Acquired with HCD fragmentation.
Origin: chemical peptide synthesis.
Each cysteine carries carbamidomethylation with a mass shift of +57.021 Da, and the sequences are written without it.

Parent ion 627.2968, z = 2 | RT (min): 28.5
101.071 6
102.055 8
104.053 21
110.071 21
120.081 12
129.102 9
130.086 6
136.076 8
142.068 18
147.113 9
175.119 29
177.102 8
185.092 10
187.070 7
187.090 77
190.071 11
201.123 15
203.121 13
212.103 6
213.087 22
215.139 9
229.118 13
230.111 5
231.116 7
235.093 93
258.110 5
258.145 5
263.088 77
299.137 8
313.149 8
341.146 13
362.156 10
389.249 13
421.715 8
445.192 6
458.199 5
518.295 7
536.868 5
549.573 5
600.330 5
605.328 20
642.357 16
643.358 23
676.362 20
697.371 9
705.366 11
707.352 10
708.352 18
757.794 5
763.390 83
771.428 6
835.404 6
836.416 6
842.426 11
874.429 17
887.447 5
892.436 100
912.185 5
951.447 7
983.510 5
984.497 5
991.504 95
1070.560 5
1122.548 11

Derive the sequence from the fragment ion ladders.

The precursor appears at m/z 627.2968 with charge 2+; its neutral mass is 1252.579 Da.

With water plus a proton (19.018) as the starting point, the y ladder from the C-terminus reads:
y1 175.119: +156.101 = R
y3 389.249: +214.130 = maybe L/I + T; order not shown
y4 518.295: +129.046 = E
y5 605.328: +87.033 = S
y6 676.362: +71.034 = A
y7 763.390: +87.028 = S
y8 892.436: +129.046 = E
y9 991.504: +99.068 = V
y10 1122.548: +131.044 = M
From the final y ion to the whole peptide (MH+): 131.04 = M

From the N-terminus, the b series, with one proton (1.007) as its origin:
b2 263.088: +262.081 = maybe D + F, or D + M(+15.99), or M + M; order not shown
b3 362.156: +99.068 = V

Combined: MMVESASE{214.130}R. These steps give only the mass of each gap.

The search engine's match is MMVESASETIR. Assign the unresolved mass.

214.130: TI, 214.132 by calculation
Its calculated mass is 1252.579 Da, and the precursor gives 1252.579.

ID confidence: very high, 99%
Ion assignments:
- y1 +R, 175.12
- y3 +TI, 389.25
- y4 +E, 518.30
- y5 +S, 605.33
- y6 +A, 676.36
- y7 +S, 763.39
- y8 +E, 892.44
- y9 +V, 991.50
- y10 +M, 1122.55
- b2 +MM, 263.09
- b3 +V, 362.16
- y8-18, 874.43
- a2, 235.09
- int. VE-28, 201.12
- int. MV-28, 203.12
- int. TI, 215.14
- int. VE, 229.12
- int. MV, 231.12
- Imm-E, 102.06
- Imm-M, 104.05